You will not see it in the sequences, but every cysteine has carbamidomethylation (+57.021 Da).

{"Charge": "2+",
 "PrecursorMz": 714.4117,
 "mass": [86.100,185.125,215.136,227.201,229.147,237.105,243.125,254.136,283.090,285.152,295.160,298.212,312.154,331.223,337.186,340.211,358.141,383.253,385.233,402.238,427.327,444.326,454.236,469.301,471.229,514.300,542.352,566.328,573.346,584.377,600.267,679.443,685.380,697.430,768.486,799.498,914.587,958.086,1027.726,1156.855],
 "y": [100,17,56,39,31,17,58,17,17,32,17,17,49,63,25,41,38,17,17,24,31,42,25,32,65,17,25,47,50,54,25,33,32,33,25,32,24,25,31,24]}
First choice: SAIELDLLEIIAK, probability 90%
Chemical formula: C65H114N14O21; Precursor error: -13.6 ppm; Backbone bonds with an ion: 5 of 12; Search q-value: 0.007; Source protein: caffeate O-methyltransferase (VNO77_10002, A0AAN9MDK7); Measured neutral mass: 1426.809 Da; Stretches of unproven order: S1-L5, I11-K13
Interpreted peaks:
331.223  y3
444.326  y4
514.300  b5
573.346  y5
799.498  y7
914.587  y8

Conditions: Organism of origin: Canavalia ensiformis. Sample details: run type: fraction series; material: leaf; extract: water extract, benzamidine-sepharose affinity eluate (serine protease enriched); fraction: gel band 8. Digested with trypsin. The data come from Q-Tof micro.